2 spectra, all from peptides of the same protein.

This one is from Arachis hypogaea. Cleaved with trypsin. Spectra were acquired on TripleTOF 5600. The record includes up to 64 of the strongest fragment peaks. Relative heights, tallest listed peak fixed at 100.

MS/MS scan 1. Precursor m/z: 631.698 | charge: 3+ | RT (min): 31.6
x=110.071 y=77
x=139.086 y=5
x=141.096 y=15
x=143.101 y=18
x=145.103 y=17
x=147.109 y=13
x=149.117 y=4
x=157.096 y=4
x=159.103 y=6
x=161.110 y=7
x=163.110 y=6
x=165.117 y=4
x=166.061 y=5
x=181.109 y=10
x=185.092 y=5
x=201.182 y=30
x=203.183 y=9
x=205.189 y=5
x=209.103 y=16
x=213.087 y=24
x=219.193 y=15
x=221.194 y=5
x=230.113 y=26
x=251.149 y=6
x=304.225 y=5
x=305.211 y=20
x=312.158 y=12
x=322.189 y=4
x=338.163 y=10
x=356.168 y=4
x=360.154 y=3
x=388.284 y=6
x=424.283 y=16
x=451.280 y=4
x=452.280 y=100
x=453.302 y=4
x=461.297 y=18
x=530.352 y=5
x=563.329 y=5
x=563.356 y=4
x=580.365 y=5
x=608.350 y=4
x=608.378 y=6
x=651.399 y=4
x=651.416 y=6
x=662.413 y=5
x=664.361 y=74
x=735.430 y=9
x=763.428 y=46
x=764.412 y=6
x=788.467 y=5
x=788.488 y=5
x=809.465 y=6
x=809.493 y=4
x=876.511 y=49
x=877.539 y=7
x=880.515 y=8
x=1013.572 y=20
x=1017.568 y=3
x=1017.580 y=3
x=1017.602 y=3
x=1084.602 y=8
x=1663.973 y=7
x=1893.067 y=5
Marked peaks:
452.280,b(1)
110.071,imm(H)
664.361,b(3)
876.511,b(5)
763.428,b(4)
230.113,y(2)
213.087,y(2)-NH3
1013.572,b(6)
305.211,whole tag
209.103,internal HA
424.283,a(1)
312.158,internal PDV
181.109,internal HA-CO
735.430,a(4)
880.515,y(5)
1084.602,b(7)
1663.973,b(9)
651.416,internal AFK[iTRAQ8plex]
251.149,internal IH
662.413,y(3)
788.467,internal HAFK[iTRAQ8plex]
322.189,internal IHA
1017.580,y(6)
Best match: [iTRAQ8plex]-FPDVIHAFK[iTRAQ8plex]PN - 99%

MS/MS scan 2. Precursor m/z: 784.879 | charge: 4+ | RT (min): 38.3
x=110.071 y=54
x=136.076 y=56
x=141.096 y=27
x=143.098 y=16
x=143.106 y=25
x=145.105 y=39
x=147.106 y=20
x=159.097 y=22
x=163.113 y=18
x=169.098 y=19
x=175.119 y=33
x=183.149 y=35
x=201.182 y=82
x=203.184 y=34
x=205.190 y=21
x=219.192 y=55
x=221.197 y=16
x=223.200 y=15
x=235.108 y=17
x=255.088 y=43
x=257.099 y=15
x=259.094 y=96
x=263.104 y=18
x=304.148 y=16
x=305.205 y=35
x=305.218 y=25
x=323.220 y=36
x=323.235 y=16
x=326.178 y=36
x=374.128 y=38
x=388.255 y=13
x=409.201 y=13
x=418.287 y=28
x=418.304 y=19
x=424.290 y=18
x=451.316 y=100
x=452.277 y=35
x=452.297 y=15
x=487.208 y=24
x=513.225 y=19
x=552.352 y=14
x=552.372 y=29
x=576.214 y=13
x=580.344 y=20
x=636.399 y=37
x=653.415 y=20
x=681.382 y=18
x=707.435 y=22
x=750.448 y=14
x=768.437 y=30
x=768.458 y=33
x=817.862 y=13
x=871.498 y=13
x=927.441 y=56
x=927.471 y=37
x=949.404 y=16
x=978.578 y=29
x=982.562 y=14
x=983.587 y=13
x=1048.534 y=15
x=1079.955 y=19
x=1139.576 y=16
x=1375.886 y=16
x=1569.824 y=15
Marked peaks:
451.316,y(1)
927.441,b(5)
110.071,imm(H)
636.399,y(3)-NH3
452.277,b(1)
768.437,y(4)
978.578,y(6)
552.372,y(2)
580.344,b(2)
653.415,y(3)
1079.955,b(15)++
424.290,a(1)
681.382,b(3)
552.352,a(2)
817.862,b(11)++
Best match: [iTRAQ8plex]-FQTMDPDHEDNFDFDPLDTTK[iTRAQ8plex] - 99%

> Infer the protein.
Catalase (Ahy_A08g037744, A0A445BRP0).

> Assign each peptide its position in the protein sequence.
FPDVIHAFKPN (151-161), FQTMDPDHEDNFDFDPLDTTK (271-291).

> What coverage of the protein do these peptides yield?
Out of 491 residues, 32; that is 7%.